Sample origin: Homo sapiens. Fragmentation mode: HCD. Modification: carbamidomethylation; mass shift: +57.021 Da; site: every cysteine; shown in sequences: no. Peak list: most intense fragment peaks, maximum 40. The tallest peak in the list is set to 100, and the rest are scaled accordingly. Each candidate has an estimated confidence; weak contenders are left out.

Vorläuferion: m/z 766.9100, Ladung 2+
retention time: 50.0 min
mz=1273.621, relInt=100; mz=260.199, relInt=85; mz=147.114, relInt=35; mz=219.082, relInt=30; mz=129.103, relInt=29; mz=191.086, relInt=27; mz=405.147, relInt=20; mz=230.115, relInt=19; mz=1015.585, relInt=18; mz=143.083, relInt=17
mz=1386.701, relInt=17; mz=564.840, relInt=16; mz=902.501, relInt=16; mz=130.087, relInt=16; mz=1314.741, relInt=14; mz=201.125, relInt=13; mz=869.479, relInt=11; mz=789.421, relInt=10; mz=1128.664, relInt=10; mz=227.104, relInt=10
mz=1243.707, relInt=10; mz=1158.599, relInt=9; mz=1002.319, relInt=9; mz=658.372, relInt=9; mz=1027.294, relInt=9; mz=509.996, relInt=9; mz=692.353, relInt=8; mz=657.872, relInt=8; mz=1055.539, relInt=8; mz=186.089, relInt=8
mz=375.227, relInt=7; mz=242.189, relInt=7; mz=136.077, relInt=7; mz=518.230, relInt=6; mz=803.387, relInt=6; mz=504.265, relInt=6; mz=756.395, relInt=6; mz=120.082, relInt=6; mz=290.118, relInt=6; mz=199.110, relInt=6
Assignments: [(147.114, "y1+"), (260.199, "y2+"), (375.227, "y3+"), (504.265, "y4+"), (789.421, "y6+"), (902.501, "y7+"), (1015.585, "y8+"), (1128.664, "y9+"), (564.840, "y9++"), (1243.707, "y10+"), (1314.741, "y11+"), (657.872, "y11++"), (219.082, "b2+"), (290.118, "b3+"), (405.147, "b4+"), (518.230, "b5+"), (1158.599, "b10+"), (1273.621, "b11+"), (1386.701, "b12+"), (129.103, "y1-H2O+"), (130.087, "y1-NH3+"), (242.189, "y2-H2O+"), (191.086, "a2+"), (658.372, "y11++ M+1")]
Candidate: SMADILLREEDLK - very high
Chemical formula: C65H113N17O23S; Cleavages seen: 10 of 12; Protein's organism: Homo sapiens